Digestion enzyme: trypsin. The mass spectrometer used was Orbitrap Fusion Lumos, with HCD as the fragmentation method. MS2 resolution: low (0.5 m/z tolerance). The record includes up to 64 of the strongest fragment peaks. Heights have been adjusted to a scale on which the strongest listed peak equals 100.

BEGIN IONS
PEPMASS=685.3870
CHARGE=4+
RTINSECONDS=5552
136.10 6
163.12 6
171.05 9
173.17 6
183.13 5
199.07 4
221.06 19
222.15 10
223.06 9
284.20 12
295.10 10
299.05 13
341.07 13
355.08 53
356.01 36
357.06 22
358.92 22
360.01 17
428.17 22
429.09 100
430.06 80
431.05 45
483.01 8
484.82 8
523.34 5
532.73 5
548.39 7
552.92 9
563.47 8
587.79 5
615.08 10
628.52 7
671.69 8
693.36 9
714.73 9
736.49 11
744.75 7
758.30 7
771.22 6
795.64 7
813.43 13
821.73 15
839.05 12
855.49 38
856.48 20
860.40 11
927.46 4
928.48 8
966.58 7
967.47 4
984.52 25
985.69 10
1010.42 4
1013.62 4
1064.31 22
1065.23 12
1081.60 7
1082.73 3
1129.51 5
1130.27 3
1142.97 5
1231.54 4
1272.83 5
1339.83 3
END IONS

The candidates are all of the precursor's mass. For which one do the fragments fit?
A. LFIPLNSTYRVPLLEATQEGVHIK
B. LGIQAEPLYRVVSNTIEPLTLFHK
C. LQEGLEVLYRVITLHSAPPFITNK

Choice B (LGIQAEPLYRVVSNTIEPLTLFHK). Totals of matched b and y ions: 4 for A, 12 for B and 6 for C.

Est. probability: 99%
Labelled peaks: imm. Y (136.10); b2 (171.05); y2 or b3 (284.20); y7++ (428.17); y6 (758.30); b14++ (771.22); b15++ (821.73); y7 (855.49); y7 isotope (856.48); y8-H2O (966.58); y8 (984.52); y8 isotope (985.69); y18++ (1064.31); b12 (1339.83)